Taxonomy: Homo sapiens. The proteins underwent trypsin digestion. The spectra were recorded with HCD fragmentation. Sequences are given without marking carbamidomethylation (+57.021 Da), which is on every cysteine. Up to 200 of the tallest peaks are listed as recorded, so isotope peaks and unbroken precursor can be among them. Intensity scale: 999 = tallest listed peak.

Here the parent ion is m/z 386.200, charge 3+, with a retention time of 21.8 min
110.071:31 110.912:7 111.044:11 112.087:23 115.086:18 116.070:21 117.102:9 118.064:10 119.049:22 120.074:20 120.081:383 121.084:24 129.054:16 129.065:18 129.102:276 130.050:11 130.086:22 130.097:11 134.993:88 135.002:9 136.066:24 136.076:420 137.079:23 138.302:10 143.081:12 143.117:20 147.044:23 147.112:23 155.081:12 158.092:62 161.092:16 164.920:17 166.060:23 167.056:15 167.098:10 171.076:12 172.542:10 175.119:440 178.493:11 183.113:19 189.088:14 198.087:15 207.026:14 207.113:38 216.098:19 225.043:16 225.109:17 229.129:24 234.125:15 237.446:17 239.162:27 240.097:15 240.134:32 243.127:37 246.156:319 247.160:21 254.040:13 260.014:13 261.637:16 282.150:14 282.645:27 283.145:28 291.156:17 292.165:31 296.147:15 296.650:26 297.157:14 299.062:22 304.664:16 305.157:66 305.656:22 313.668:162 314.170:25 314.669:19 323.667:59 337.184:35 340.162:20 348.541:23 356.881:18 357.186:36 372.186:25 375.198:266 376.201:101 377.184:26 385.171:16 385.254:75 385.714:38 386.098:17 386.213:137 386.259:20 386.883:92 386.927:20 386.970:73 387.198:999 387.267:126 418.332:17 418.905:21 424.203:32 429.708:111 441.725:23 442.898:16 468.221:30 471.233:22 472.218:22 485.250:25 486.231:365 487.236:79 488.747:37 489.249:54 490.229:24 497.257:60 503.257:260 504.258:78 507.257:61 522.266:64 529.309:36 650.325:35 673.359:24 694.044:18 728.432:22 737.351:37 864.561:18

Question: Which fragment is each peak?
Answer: {"175.12": "y1 +R", "246.16": "y2 +A", "375.20": "y3 +E", "503.26": "y4 +Q", "650.33": "y5 +F", "737.35": "y6 +S", "497.26": "y8 2+ +KQ", "292.17": "b2 +YK", "507.26": "b4 +QS", "158.09": "y1-NH3", "229.13": "y2-NH3", "357.19": "y3-H2O", "485.25": "y4-H2O", "486.23": "y4-NH3", "243.13": "y4-H2O 2+", "424.20": "y7-H2O 2+", "488.75": "y8-NH3 2+", "489.25": "b4-H2O", "490.23": "b4-NH3", "198.09": "internal-QS-H2O", "216.10": "internal-QS", "112.09": "immonium R-NH3", "120.08": "immonium F", "136.08": "immonium Y", "121.08": "immonium F 13C", "137.08": "immonium Y 13C", "247.16": "y2 13C", "376.20": "y3 13C", "487.24": "y4-NH3 13C", "504.26": "y4 13C"}

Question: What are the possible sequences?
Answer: YKQSFQEAR
Confidence: 90%

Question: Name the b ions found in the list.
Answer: b2 and b4.

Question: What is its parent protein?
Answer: Nuclear distribution protein nudE-like 1 (NDEL1, Q9GZM8), residues 26 to 34.

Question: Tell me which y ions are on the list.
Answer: y1, y2, y3, y4, y5, y6 and y8.

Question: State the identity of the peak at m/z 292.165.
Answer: m/z 292.165 represents b2, namely the first 2 residues (YK), charge 1+.